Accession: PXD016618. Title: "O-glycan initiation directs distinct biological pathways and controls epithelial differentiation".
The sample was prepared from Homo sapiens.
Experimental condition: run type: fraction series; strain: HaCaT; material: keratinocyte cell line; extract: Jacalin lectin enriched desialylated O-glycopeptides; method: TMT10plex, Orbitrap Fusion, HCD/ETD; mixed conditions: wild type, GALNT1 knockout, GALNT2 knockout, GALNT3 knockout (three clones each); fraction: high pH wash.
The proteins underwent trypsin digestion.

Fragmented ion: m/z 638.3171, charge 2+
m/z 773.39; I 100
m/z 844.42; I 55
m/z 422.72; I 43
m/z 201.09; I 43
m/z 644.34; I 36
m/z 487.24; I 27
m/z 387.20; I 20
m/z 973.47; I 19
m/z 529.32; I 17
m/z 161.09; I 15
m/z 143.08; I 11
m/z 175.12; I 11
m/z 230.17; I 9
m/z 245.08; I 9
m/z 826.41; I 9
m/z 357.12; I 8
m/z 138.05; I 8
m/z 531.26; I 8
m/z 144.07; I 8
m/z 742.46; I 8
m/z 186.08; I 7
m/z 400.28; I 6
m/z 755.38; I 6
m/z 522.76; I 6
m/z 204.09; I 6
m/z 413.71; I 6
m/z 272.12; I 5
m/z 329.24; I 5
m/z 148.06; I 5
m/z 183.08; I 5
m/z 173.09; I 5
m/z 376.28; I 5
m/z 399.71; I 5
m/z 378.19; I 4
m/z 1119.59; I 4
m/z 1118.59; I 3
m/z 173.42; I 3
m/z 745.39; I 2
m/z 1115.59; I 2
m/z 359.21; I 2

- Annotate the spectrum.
    143.08 y2-H2O
  161.09 y2
  173.09 int AE-CO
  183.08 int AE-H2O
  201.09 int AE
  230.17 whole tag
  245.08 int ED
  272.12 int AEA
  329.24 b1
  400.28 b2
  529.32 b3
  644.34 b4
  745.39 a5
  755.38 b5-H2O
  773.39 b5
  826.41 b6-H2O
  844.42 b6
  973.47 b7

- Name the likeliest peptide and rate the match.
    [TMT6plex]-VAEDEAEAAAA (prob. 99%)

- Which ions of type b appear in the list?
  b1, b2, b3, b4, b5, b6 and b7.